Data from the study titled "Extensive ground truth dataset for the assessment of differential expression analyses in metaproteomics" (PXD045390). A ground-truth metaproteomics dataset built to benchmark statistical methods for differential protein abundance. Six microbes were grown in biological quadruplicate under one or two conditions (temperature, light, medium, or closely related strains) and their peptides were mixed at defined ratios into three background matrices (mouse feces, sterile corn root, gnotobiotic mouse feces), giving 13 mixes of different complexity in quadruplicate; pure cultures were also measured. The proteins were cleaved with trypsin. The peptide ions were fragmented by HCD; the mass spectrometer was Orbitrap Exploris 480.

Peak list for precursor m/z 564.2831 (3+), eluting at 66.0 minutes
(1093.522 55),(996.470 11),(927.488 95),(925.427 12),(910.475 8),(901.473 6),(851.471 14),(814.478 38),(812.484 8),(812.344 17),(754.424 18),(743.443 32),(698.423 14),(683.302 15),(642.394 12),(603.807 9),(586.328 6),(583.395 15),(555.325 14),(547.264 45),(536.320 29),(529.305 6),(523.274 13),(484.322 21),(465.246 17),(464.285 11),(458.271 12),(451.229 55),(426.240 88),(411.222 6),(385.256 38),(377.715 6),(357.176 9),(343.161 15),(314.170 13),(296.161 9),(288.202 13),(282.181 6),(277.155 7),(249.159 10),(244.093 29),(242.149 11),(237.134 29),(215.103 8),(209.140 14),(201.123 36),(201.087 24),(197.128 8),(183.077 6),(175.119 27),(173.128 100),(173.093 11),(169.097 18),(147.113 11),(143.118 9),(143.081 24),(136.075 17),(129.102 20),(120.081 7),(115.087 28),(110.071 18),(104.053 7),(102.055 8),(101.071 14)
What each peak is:
- 175.119: y1 +R
- 523.274: y4 +PNH
- 683.302: y5 +C[Carbamidomethyl]
- 812.344: y6 +E
- 925.427: y7 +I
- 996.470: y8 +A
- 1093.522: y9 +P
- 547.264: y9++
- 603.807: y10++ +L
- 143.081: b2 +AA
- 242.149: b3 +V
- 357.176: b4 +D
- 115.087: a2
- 282.181: int LPA
- 296.161: int AIE-H2O
- 314.170: int AIE
- 343.161: int VDQ
- 411.222: int PAIE
- 101.071: imm. Q
- 102.055: imm. E
- 110.071: imm. H
Peptide: AAVDQLPAIEC[Carbamidomethyl]PNHR (99%)
Modifications: carbamidomethylation on C11
Chemical formula: C71H115N23O23S
Calculated mass: 1689.8257 Da
Precursor mass error: +1.1 ppm
Explained intensity: 28%
Neutral mass: 1689.827 Da
Residues the ladder does not order: P12-H14
Looks chimeric with: TVDNDVVPIR, charge 2, m/z 564.31; its peaks: b2 201.123, y2 288.202, y3 385.256, y4 484.322, y5 583.395, y6 698.423, y8 927.488